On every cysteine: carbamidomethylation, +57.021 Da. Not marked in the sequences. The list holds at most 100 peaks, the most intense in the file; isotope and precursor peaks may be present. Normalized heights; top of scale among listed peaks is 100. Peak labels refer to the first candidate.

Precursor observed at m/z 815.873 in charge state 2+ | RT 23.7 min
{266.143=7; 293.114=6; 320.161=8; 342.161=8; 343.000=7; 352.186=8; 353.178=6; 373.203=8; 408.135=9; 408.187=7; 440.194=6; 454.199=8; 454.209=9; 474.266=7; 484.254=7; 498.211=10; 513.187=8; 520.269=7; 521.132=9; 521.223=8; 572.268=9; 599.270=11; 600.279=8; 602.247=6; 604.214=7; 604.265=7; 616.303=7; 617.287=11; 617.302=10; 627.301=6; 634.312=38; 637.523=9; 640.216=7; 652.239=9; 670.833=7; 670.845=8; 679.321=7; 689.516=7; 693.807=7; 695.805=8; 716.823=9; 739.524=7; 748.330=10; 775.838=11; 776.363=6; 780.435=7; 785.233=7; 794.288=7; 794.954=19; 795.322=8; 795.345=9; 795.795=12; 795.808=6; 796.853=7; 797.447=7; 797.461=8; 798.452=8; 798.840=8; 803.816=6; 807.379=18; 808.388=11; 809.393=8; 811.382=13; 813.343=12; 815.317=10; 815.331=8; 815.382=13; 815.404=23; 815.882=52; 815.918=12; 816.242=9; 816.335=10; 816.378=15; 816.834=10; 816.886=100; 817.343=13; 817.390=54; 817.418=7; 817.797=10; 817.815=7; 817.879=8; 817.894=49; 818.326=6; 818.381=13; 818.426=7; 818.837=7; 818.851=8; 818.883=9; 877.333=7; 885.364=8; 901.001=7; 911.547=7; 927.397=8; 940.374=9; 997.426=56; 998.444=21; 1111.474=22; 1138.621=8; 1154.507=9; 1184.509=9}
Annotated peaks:
454.21,y3+ +CFK
813.34,y7+
997.43,y9+ +PS
1111.47,y10+ +N
520.27,b5+
634.31,b6+ +N
818.38,b8+ +PS
795.35,y7-H2O+
616.30,b6-H2O+
617.29,b6-NH3+
807.38,p-NH3++
Peptide: ISTFANPSSSGQCFK
Est. probability: 80%
Could also be: none close
Observed mass: 1629.731 Da

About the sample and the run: The sample: organism: Macaca fascicularis; material: sperm. Peptides were generated by digestion with trypsin. What were the spectra measured on? timsTOF Pro.